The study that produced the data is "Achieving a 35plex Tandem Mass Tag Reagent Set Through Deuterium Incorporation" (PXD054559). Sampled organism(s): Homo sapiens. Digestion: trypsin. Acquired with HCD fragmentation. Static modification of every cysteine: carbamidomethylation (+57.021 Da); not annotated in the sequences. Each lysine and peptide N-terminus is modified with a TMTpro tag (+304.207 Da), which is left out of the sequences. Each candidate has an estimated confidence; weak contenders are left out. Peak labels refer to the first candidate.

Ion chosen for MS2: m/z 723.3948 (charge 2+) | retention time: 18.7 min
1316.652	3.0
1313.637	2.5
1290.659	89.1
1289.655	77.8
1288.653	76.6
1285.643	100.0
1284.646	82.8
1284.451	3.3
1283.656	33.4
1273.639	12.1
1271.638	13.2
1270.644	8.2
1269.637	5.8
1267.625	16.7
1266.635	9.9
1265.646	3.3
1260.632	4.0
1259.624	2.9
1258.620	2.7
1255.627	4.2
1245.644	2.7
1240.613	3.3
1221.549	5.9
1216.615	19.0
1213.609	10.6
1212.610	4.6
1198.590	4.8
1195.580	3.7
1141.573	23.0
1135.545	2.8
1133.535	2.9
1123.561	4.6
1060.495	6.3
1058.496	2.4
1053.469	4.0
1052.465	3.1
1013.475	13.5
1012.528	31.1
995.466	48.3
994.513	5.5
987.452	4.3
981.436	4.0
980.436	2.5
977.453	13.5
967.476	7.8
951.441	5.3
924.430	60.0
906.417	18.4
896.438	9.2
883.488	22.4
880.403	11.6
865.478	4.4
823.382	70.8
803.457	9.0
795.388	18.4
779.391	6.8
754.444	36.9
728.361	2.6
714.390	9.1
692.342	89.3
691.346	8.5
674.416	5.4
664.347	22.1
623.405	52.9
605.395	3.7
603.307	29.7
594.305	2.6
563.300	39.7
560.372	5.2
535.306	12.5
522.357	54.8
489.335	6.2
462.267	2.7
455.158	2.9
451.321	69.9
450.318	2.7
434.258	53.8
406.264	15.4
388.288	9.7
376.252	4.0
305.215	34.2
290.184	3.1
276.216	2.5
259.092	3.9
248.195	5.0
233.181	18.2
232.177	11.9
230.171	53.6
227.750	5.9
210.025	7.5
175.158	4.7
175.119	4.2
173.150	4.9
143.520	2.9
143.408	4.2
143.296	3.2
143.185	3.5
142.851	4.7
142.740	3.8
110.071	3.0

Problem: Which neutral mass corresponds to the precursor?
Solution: Mass (neutral) 1444.775 Da, computed as (m/z − 1.00728) × 2.

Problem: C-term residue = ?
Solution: That is lysine (K).

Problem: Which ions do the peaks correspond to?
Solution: 451.321 -> y1 | 522.357 -> y2 | 623.405 -> y3 | 754.444 -> y4 | 883.488 -> y5 | 1012.528 -> y6 | 434.258 -> b1 | 563.300 -> b2 | 692.342 -> b3 | 823.382 -> b4 | 924.430 -> b5 | 995.466 -> b6 | 605.395 -> y3-H2O | 865.478 -> y5-H2O | 994.513 -> y6-H2O | 906.417 -> b5-H2O | 977.453 -> b6-H2O | 406.264 -> a1 | 535.306 -> a2 | 664.347 -> a3 | 795.388 -> a4 | 896.438 -> a5 | 967.476 -> a6 | 714.390 -> p-H2O²⁺ | 259.092 -> internal EE | 305.215 -> cleaved tag

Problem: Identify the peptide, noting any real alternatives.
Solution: EEEMTAK
Conf.: 99%

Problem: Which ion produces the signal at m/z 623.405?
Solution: The signal at m/z 623.405 corresponds to y3, namely the last 3 residues (TAK), charge 1+.